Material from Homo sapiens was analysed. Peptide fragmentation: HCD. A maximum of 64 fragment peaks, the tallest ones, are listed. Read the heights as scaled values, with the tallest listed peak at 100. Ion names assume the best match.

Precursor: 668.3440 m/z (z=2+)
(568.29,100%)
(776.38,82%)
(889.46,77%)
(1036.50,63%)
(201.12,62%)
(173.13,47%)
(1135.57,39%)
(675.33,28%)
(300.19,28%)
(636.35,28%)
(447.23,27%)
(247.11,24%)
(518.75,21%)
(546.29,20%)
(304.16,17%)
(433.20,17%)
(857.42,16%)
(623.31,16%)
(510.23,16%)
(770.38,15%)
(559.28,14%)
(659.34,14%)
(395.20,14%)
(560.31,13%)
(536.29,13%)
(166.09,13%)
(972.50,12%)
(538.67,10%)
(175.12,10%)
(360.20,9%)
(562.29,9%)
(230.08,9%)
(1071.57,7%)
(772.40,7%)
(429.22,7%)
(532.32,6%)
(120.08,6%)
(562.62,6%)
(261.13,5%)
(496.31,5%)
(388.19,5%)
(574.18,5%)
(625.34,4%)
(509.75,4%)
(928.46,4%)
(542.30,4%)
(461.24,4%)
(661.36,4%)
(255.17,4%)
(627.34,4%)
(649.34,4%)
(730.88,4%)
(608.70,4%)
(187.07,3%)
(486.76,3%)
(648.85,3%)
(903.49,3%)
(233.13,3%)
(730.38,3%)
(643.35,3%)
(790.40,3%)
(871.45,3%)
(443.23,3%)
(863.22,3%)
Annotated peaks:
y1 +R	175.12
y2 +E	304.16
y3 +E	433.20
y4 +L	546.29
y5 +E	675.33
y6 +T	776.38
y7 +L	889.46
y8 +M[+15.9949]	1036.50
y8²⁺	518.75
y9 +V	1135.57
y9²⁺	568.29
b2 +SI	201.12
b3 +V	300.19
b4 +M[+15.9949]	447.23
b5 +L	560.31
b6 +T	661.36
b7 +E	790.40
b8 +L	903.49
y7-H2O	871.45
y8-CH4SO	972.50
y8-CH4SO²⁺	486.76
y8-H2O²⁺	509.75
y9-CH4SO	1071.57
y9-CH4SO²⁺	536.29
y9-H2O²⁺	559.28
b4-H2O	429.22
b5-CH4SO	496.31
b5-H2O	542.30
b6-H2O	643.35
b7-H2O	772.40
a2	173.13
a5	532.32
precursor-CH4SO²⁺	636.35
precursor-H2O²⁺	659.34
internal-M[+15.9949]L-CO	233.13
internal-VM[+15.9949]	247.11
internal-M[+15.9949]L	261.13
internal-IVM[+15.9949]	360.20
internal-VM[+15.9949]LT	461.24
Leading candidate: SIVM[+15.9949]LTELEER
Certainty: firm
Chemical formula: C56H98N14O21S
Calculated monoisotopic mass: 1334.6752 Da
Mass error: -1.3 ppm
Share of listed intensity explained: 82%
Bond coverage: 9 of 10
Source protein: Receptor-type tyrosine-protein phosphatase alpha (PTPRA, P18433)
Organism: Homo sapiens